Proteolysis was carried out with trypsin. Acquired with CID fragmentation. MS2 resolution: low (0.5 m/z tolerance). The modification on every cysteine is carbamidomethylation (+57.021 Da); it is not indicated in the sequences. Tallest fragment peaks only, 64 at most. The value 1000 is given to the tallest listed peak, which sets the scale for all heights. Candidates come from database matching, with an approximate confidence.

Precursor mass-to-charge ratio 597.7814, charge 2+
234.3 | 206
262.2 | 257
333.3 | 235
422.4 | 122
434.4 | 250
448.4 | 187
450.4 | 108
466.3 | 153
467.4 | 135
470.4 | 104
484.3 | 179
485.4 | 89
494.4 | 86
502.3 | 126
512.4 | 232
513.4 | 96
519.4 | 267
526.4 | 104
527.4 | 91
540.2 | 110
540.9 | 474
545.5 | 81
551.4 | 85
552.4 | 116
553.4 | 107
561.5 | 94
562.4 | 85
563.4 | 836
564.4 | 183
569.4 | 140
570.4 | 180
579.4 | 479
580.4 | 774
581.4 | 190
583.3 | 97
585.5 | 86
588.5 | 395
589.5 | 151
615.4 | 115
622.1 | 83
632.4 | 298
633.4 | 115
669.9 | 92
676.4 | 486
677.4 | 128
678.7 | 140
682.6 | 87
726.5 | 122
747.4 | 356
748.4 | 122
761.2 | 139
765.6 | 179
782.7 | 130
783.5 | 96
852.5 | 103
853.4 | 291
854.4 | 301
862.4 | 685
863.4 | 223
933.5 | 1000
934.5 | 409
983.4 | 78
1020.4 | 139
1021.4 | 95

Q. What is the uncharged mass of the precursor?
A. 1193.548 Da = 2 × (m/z − 1.00728).

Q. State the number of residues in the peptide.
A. A total of 10 residues.

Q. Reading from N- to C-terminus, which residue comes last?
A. It is arginine (R).

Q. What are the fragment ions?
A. 434.4 = y3 +CVR, 563.4 = y4 +E, 676.4 = y5 +I, 747.4 = y6 +A, 862.4 = y7 +D, 933.5 = y8 +A, 540.9 = y9^2+ +F, 262.2 = b2 +NF, 333.3 = b3 +A, 448.4 = b4 +D, 519.4 = b5 +A, 632.4 = b6 +I, 1020.4 = b9 +ECV, 502.3 = b5-NH3, 615.4 = b6-NH3, 234.3 = a2, 588.5 = precursor-H2O^2+, 564.4 = y4 isotope, 633.4 = b6 isotope, 677.4 = y5 isotope, 748.4 = y6 isotope, 863.4 = y7 isotope, 934.5 = y8 isotope, 1021.4 = b9 isotope

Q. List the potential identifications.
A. NFADAIECVR [almost certain]

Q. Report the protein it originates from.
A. Peptidase M16C associated domain-containing protein (CHLRE_01g020918v5, A0A2K3E651), residues 1047 to 1056.

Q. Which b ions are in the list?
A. b2, b3, b4, b5, b6 and b9.

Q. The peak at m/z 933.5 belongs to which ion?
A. The ion observed at m/z 933.5 is y8. It represents the last 8 residues (ADAIECVR), charge 1+.

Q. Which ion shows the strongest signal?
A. The signal at m/z 933.5 corresponds to y8, namely the last 8 residues (ADAIECVR), charge 1+.